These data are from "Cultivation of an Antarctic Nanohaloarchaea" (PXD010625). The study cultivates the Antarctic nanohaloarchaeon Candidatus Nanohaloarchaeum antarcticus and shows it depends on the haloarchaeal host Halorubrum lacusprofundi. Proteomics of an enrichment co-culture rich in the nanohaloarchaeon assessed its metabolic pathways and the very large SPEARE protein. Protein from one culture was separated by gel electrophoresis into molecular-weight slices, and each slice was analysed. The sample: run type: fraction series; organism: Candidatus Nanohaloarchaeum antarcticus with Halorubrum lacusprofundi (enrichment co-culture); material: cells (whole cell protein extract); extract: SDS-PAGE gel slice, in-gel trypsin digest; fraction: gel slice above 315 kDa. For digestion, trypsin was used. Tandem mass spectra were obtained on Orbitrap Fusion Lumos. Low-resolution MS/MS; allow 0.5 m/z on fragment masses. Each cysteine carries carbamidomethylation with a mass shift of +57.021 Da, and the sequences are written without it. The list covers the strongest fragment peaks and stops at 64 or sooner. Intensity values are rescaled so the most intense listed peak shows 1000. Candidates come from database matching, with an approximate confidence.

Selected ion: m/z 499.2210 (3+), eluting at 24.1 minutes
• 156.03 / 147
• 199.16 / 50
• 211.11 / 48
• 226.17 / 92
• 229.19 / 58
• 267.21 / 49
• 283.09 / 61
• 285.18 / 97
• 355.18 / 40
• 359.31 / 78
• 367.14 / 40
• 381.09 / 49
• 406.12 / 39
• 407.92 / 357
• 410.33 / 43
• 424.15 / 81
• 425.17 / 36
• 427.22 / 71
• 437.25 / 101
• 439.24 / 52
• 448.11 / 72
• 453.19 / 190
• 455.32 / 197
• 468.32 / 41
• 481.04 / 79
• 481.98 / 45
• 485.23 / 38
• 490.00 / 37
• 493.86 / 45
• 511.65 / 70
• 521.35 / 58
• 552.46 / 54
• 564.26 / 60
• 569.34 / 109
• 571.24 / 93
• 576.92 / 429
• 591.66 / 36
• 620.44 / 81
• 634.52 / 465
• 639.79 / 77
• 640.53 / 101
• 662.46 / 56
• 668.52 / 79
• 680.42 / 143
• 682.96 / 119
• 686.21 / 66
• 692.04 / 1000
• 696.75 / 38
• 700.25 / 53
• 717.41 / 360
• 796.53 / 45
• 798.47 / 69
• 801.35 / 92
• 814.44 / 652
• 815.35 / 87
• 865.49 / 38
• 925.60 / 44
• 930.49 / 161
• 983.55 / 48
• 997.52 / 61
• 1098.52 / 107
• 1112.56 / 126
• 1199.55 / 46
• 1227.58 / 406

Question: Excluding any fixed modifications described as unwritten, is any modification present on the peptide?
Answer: No.

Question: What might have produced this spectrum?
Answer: IDDMRAPDEPAEH (firm)

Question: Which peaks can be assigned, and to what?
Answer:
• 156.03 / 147 y1
• 199.16 / 50 ?
• 211.11 / 48 b2-H2O
• 226.17 / 92 ?
• 229.19 / 58 b2
• 267.21 / 49 ?
• 283.09 / 61 ?
• 285.18 / 97 y2
• 355.18 / 40 ?
• 359.31 / 78 ?
• 367.14 / 40 ?
• 381.09 / 49 ?
• 406.12 / 39 ?
• 407.92 / 357 ?
• 410.33 / 43 ?
• 424.15 / 81 y8-H2O²⁺
• 425.17 / 36 ?
• 427.22 / 71 ?
• 437.25 / 101 ?
• 439.24 / 52 ?
• 448.11 / 72 ?
• 453.19 / 190 y4
• 455.32 / 197 ?
• 468.32 / 41 ?
• 481.04 / 79 ?
• 481.98 / 45 ?
• 485.23 / 38 ?
• 490.00 / 37 ?
• 493.86 / 45 ?
• 511.65 / 70 ?
• 521.35 / 58 ?
• 552.46 / 54 ?
• 564.26 / 60 y5-H2O
• 569.34 / 109 ?
• 571.24 / 93 b10²⁺
• 576.92 / 429 y10²⁺
• 591.66 / 36 ?
• 620.44 / 81 ?
• 634.52 / 465 y11²⁺
• 639.79 / 77 ?
• 640.53 / 101 ?
• 662.46 / 56 ?
• 668.52 / 79 ?
• 680.42 / 143 ?
• 682.96 / 119 y12-H2O²⁺
• 686.21 / 66 ?
• 692.04 / 1000 y12²⁺
• 696.75 / 38 ?
• 700.25 / 53 ?
• 717.41 / 360 ?
• 796.53 / 45 ?
• 798.47 / 69 ?
• 801.35 / 92 ?
• 814.44 / 652 ?
• 815.35 / 87 ?
• 865.49 / 38 y8
• 925.60 / 44 ?
• 930.49 / 161 ?
• 983.55 / 48 ?
• 997.52 / 61 ?
• 1098.52 / 107 ?
• 1112.56 / 126 ?
• 1199.55 / 46 ?
• 1227.58 / 406 ?

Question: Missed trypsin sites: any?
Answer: 1, namely after R5.

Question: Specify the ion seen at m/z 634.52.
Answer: m/z 634.52 is due to y11²⁺, that is, the last 11 residues (DMRAPDEPAEH), charge 2+.

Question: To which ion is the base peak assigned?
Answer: What appears at m/z 692.04 is y12²⁺, namely the last 12 residues (DDMRAPDEPAEH), charge 2+.

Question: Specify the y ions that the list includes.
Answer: y1, y2, y4, y8, y10, y11 and y12.